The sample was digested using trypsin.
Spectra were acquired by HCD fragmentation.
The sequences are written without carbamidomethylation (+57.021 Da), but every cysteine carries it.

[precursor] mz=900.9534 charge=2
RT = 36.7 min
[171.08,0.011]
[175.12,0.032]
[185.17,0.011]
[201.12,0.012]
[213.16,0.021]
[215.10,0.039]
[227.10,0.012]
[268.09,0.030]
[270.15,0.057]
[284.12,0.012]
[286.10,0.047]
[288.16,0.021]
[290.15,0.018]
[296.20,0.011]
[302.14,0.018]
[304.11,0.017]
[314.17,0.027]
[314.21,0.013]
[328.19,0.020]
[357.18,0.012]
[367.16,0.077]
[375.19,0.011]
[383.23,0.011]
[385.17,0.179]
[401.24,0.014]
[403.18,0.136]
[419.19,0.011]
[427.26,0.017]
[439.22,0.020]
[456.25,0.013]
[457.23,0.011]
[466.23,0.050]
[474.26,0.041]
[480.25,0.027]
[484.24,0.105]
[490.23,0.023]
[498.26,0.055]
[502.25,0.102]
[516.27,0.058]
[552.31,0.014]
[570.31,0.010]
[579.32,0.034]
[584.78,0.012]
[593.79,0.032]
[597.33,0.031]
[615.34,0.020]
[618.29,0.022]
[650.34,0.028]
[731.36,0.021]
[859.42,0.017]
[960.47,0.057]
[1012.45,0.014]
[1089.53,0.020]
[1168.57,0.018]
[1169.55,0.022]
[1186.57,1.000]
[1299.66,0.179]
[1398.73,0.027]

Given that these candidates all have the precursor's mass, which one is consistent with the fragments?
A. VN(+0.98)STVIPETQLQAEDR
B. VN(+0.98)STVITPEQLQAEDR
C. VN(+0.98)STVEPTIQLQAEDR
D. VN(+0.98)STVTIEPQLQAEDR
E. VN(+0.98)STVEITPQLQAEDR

VN(+0.98)STVIPETQLQAEDR, listed as A.

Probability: 99%
Fragment matches: y1 at 175.12, internal VI-CO at 185.17, internal TV at 201.12, internal VI at 213.16, b2 at 215.10, internal PE at 227.10, internal STV-H2O at 270.15, b3-H2O at 284.12, internal N(+0.98)ST-H2O at 286.10, internal STV at 288.16, y2 at 290.15, internal TVI-H2O at 296.20, b3 at 302.14, internal N(+0.98)ST at 304.11, internal TVI at 314.21, a4 at 375.19, b4-H2O at 385.17, internal STVI at 401.24, b4 at 403.18, y3 at 419.19, a5 at 474.26, b5-H2O at 484.24, y4 at 490.23, b5 at 502.25, y10-H2O^2 at 584.78, y10^2 at 593.79, b6-H2O at 597.33, b6 at 615.34, y5 at 618.29, y11^2 at 650.34, y6 at 731.36, y7 at 859.42, y8 at 960.47, y9 at 1089.53, y10-H2O at 1168.57, y10-NH3 at 1169.55, y10 at 1186.57, y11 at 1299.66, y12 at 1398.73